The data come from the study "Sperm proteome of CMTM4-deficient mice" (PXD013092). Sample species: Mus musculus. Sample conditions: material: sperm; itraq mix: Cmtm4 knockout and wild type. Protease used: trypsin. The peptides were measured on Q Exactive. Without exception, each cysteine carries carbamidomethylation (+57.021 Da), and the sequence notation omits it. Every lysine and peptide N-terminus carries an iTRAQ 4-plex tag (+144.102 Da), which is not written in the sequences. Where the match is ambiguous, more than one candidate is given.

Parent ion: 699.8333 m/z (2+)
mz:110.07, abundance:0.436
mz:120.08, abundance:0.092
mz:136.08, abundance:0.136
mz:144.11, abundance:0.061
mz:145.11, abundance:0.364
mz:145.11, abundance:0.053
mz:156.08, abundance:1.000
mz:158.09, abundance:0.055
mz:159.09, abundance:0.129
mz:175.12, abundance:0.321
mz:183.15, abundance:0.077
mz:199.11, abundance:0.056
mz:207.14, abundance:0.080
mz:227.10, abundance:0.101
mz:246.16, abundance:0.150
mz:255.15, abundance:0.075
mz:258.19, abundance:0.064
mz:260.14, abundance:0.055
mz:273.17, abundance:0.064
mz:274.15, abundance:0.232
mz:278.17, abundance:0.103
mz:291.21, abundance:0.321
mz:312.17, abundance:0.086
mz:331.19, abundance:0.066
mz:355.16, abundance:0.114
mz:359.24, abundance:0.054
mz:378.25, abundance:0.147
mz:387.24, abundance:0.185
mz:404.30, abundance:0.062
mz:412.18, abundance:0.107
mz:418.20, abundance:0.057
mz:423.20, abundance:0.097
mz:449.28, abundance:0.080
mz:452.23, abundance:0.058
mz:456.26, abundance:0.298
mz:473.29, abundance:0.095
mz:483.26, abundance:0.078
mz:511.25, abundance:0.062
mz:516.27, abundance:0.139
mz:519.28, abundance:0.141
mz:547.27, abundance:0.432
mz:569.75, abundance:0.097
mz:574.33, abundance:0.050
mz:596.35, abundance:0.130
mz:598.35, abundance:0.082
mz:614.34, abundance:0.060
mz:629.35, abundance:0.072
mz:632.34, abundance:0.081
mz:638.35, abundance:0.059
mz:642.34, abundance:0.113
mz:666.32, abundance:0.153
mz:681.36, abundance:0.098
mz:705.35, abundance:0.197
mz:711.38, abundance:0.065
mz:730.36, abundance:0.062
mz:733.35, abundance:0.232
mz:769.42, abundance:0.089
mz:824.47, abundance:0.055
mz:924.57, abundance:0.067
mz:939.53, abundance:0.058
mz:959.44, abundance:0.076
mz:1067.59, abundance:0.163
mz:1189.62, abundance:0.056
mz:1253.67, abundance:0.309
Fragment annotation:
- y1 +H, 156.08
- y2 +V, 255.15
- y3 +G, 312.17
- y6 +PEQ, 666.32
- b1 +E, 274.15
- b2 +L, 387.24
- b3 +C, 547.27
- b4 +W, 733.35
- b6 +PE, 959.44
- y4-NH3, 423.20
- a1, 246.16
- a2, 359.24
- a3, 519.28
- a4, 705.35
- internal PEQ, 355.16
- internal PEQG, 412.18
- internal PEQGV, 511.25
- imm. H, 110.07
- imm. W, 159.09
- cleaved tag, 145.11
Call: ELCWPEQGVH [very high, 99%]
PTMs: only the fixed ones; Chemical formula: C59[13C]3H91N16[15N]O18S; Calculated monoisotopic mass: 1397.6520 Da; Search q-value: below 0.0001; Protein's organism: Mus musculus; Observed mass: 1397.652 Da; Order not fixed by the main ion series: P5-E6